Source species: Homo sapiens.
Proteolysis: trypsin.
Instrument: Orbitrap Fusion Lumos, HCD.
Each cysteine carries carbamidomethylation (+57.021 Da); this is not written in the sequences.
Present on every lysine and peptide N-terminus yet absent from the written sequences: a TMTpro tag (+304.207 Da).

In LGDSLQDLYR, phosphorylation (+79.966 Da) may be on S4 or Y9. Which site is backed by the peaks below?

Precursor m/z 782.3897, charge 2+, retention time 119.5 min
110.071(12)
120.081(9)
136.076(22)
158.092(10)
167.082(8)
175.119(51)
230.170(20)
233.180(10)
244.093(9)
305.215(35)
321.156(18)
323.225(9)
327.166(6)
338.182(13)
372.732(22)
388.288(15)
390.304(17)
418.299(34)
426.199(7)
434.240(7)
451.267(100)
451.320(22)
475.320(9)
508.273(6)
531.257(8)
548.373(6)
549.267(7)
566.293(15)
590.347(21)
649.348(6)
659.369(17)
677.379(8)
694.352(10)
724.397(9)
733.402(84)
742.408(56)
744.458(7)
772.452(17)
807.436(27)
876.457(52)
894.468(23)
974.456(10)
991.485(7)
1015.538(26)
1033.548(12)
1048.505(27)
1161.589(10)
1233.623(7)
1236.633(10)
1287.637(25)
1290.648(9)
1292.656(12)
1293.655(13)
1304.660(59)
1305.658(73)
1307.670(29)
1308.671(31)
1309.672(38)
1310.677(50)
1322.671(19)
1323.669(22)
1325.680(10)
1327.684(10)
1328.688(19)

The modification is placed on S4, which gives LGDS(ph)LQDLYR. Judged by y3 at 451.267, y4 at 566.293 and y6 at 807.436, the fit is to S4 and not to Y9.

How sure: 99%
Labelled peaks: y1 = 175.119, y2 = 338.182, y3 = 451.267, y4 = 566.293, y5 = 694.352, y6 = 807.436, b1 = 418.299, b2 = 475.320, b3 = 590.347, y1-NH3 = 158.092, y2-NH3 = 321.156, y3-NH3 = 434.240, y4-NH3 = 549.267, y7-H3PO4 = 876.457, y8-H3PO4 = 991.485, y9-H3PO4 = 1048.505, b4-H3PO4 = 659.369, b5-H3PO4 = 772.452, b7-H3PO4 = 1015.538, a1 = 390.304, precursor-H3PO4^2 = 733.402, internal-QD = 244.093, immonium Y = 136.076, intact tag = 305.215